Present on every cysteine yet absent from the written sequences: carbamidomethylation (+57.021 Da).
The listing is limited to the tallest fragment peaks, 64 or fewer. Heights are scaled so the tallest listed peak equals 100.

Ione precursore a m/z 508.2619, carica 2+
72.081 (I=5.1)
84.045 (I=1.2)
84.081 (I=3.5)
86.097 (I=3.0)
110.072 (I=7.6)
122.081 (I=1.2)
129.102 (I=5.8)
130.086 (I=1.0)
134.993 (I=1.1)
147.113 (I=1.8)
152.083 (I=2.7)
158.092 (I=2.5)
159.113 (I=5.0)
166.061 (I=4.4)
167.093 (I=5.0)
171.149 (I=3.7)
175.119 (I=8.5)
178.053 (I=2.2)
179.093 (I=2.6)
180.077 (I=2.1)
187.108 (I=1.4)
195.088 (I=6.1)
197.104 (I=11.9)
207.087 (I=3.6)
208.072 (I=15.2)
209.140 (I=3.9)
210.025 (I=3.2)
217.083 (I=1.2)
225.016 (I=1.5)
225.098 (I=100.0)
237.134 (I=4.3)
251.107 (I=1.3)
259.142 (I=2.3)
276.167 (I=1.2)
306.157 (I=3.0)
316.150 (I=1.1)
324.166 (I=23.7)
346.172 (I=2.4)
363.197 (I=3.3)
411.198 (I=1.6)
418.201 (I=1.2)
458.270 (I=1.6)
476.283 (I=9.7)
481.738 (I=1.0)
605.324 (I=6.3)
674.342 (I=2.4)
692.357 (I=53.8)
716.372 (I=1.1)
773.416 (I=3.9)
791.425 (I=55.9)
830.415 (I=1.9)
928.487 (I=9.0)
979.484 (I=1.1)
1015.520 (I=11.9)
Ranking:
#1 SHVSEISTR (very strong, 99%)
Molecular formula: C41H70N14O16 | Calculated monoisotopic mass: 1014.5094 Da | Matched intensity: 83% | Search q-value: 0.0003 | Protein match: eIF-2-alpha kinase activator GCN1 (GCN1, P33892) | Protein's organism: Saccharomyces cerevisiae | Order taken from the database: none
Labelled peaks: imm(V) 72.081, imm(E-H2O) 84.045, imm(L/I) 86.097, imm(H) 110.072, y1-NH3 158.092, internal-VS-CO 159.113, y1 175.119, internal-VS 187.108, a2 197.104, b2-H2O 207.087, internal-HV-CO 209.140, internal-SE 217.083, b2 225.098, internal-HV 237.134, y2-NH3 259.142, y2 276.167, b3-H2O 306.157, internal-VSE 316.150, b3 324.166, y3-NH3 346.172, y3 363.197, b4 411.198, y4-H2O 458.270, y4 476.283, y5 605.324, y6-H2O 674.342, y6 692.357, y7-H2O 773.416, y7 791.425, y8 928.487, precursor 1015.520

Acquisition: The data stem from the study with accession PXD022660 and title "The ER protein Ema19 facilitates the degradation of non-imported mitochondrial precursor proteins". Organisms in this study: Chlamydomonas reinhardtii and Saccharomyces cerevisiae. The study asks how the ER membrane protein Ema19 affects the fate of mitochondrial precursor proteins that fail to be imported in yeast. Experimental condition: material: cell lysate; medium: full medium with 2% glucose; extract: GFP-Trap co-immunoprecipitation, on-bead tryptic digest. Enzyme: trypsin. Run on Q Exactive HF. Where isotope peaks gave a fragment's charge, it was converted to its singly charged m/z.